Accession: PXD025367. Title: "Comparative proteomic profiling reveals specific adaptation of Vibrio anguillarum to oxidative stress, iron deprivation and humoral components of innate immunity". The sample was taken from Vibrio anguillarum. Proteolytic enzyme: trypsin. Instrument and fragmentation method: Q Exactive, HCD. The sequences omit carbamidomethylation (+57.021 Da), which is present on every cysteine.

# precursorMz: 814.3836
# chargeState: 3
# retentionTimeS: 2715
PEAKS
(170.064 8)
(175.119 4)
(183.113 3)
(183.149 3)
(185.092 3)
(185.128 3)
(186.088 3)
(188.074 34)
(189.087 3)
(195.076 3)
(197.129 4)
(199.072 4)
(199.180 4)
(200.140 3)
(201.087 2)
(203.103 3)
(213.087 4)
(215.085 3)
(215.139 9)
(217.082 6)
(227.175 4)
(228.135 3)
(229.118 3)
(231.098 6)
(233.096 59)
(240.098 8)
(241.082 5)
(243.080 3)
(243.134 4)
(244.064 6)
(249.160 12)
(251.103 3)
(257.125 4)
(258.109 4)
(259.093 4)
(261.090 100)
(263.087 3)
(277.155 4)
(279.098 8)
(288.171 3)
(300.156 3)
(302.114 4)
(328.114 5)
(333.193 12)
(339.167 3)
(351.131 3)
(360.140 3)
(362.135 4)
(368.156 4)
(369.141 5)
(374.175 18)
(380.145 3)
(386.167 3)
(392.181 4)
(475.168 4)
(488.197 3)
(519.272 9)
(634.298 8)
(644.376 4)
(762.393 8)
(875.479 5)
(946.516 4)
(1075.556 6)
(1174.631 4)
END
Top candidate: MELYDTEEQQVEAIKDWWK (0.99)
Modifications: none | Formula: C110H161N25O36S | Intensity explained: 78% | Bond coverage: 10 of 18 | Protein: Ancillary SecYEG translocon subunit (DYL72_11325, A0A191W206) | Residues: 1-19 | Taxon: Vibrio anguillarum | Measured neutral mass: 2440.129 Da | Order not fixed by the main ion series: M1-E2, Y4-Q10, W18-K19
Peak assignments: 185.128: AI internal; 189.087: DT-CO internal; 199.072: DT-H2O internal; 200.140: QV-CO internal; 201.087: EA internal; 203.103: TE-CO internal; 213.087: TE-H2O internal; 215.139: EL-CO internal; 217.082: DT internal; 228.135: QV internal; 229.118: VE internal; 231.098: TE internal; 233.096: a2; 240.098: EQ-H2O internal; 241.082: EE-H2O internal; 243.080: b2-H2O; 243.134: EL internal; 249.160: LY-CO internal; 251.103: YD-CO internal; 257.125: QQ internal; 258.109: EQ internal; 259.093: EE internal; 261.090: b2; 277.155: LY internal; 279.098: YD internal; 300.156: VEA internal; 302.114: DW internal; 333.193: y2; 360.140: TEE internal; 362.135: YDT-H2O internal; 368.156: EQQ-H2O internal; 374.175: b3; 380.145: YDT internal; 386.167: EQQ internal; 392.181: LYD internal; 475.168: DTEE internal; 488.197: DWW internal; 519.272: y3; 634.298: y4; 762.393: y5; 875.479: y6; 946.516: y7; 1075.556: y8; 1174.631: y9